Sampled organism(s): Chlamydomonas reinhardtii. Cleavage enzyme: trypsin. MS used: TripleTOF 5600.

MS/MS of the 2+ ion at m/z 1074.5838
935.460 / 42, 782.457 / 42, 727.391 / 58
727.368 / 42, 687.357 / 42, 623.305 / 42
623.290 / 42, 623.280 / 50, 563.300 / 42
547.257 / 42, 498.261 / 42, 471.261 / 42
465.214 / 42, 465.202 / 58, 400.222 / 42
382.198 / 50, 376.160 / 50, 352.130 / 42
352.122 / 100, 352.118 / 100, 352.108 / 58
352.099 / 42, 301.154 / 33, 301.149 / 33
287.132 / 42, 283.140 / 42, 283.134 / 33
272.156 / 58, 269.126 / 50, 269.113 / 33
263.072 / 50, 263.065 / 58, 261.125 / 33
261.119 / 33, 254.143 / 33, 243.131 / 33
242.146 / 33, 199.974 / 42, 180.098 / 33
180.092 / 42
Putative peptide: QATITTELIEIIAGASALM[Oxidation]DA - 0.90
Elemental formula: C92H158N22O34S | Backbone bonds with an ion: 5 of 20 | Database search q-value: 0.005 | Protein: F-ATPase gamma subunit (CHLRE_15g635850v5, A0A2K3CWG2) | Measured neutral mass: 2147.153 Da
Annotated peaks:
935.460 / 42 (y10), 782.457 / 42 (unassigned), 727.391 / 58 (unassigned)
727.368 / 42 (b7-H2O), 687.357 / 42 (unassigned), 623.305 / 42 (unassigned)
623.290 / 42 (unassigned), 623.280 / 50 (y6), 563.300 / 42 (unassigned)
547.257 / 42 (unassigned), 498.261 / 42 (b5-NH3), 471.261 / 42 (unassigned)
465.214 / 42 (unassigned), 465.202 / 58 (y4), 400.222 / 42 (unassigned)
382.198 / 50 (unassigned), 376.160 / 50 (unassigned), 352.130 / 42 (unassigned)
352.122 / 100 (unassigned), 352.118 / 100 (y3), 352.108 / 58 (unassigned)
352.099 / 42 (unassigned), 301.154 / 33 (unassigned), 301.149 / 33 (b3)
287.132 / 42 (unassigned), 283.140 / 42 (b3-H2O), 283.134 / 33 (unassigned)
272.156 / 58 (unassigned), 269.126 / 50 (unassigned), 269.113 / 33 (unassigned)
263.072 / 50 (unassigned), 263.065 / 58 (unassigned), 261.125 / 33 (unassigned)
261.119 / 33 (unassigned), 254.143 / 33 (unassigned), 243.131 / 33 (unassigned)
242.146 / 33 (unassigned), 199.974 / 42 (unassigned), 180.098 / 33 (unassigned)
180.092 / 42 (unassigned)